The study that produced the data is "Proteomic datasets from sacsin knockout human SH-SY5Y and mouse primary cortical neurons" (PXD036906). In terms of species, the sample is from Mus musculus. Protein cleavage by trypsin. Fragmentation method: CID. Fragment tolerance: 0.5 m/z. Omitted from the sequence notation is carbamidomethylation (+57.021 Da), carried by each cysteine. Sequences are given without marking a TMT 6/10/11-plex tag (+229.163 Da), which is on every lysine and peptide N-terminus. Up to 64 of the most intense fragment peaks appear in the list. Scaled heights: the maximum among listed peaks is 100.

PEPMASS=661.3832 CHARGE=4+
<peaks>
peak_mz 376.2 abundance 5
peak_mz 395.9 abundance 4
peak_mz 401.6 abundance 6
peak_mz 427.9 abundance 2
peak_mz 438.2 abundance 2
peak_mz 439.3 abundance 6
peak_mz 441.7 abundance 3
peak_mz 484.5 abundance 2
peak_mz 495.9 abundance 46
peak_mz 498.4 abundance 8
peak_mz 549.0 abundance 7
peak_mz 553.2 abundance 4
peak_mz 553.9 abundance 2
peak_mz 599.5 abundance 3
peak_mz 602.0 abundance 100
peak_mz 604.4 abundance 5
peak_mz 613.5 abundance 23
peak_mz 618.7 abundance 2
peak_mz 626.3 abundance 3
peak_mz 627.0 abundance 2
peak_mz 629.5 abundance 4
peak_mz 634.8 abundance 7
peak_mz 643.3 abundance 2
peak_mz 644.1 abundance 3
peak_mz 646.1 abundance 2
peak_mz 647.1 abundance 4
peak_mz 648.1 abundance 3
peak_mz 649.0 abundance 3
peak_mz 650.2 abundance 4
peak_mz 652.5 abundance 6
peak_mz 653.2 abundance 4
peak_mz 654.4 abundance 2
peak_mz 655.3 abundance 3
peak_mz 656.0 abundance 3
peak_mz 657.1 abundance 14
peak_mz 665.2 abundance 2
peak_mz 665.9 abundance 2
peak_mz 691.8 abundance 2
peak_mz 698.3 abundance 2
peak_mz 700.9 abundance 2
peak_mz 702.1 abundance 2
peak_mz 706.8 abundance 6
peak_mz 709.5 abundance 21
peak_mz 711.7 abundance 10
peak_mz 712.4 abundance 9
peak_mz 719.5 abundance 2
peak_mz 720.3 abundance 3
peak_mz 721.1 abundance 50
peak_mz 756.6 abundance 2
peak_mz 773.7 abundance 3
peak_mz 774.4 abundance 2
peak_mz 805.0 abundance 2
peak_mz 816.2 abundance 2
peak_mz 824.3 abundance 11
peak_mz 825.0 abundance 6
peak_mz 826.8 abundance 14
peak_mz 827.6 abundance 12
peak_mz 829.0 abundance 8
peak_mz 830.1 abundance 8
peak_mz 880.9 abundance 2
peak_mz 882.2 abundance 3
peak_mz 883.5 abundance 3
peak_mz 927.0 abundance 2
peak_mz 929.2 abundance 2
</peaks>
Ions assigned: 376.2 y1 | 495.9 y5++ | 498.4 b6++ | 602.0 y7++ | 613.5 b8++ | 709.5 y9++ | 721.1 b10++ | 824.3 y11++ | 826.8 b12++ | 883.5 b13++
Peptide: RFSVYITESQPDLSGKK, 0.99
PTMs: only the fixed ones; Chemical formula: C111[13C]12H199N26[15N]3O34; Precursor error: -0.4 ppm; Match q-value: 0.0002; Protein: Translation initiation factor eIF2B subunit alpha (Eif2b1, Q99LC8); Taxon: Mus musculus